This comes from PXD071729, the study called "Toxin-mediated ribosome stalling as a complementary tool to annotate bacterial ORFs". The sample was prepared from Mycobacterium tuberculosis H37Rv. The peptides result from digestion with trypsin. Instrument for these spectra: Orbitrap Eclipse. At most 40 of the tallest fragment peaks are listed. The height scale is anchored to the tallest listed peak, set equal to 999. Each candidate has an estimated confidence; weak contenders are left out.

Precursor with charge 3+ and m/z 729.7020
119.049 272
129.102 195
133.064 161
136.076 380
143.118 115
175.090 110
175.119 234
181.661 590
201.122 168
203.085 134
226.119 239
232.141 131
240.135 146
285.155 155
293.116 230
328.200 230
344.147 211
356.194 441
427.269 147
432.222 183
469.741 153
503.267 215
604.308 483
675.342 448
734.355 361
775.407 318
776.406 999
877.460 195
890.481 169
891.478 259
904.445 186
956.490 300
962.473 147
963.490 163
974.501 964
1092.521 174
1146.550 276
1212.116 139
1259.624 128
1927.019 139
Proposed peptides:
- GGVAAVSETGVLGDPTTATAAEGR: fairly high, 90%
Elemental formula: C90H151N27O36
Error: +1.2 ppm
Intensity explained: 39%
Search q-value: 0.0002
Species: Mycobacterium tuberculosis
Ions assigned:
175.119  y1
232.141  y2
285.155  b4
328.200  a5
356.194  b5
432.222  y4
503.267  y5
604.308  y6
675.342  y7
956.490  y10-H2O
974.501  y10
1146.550  y12
1259.624  y13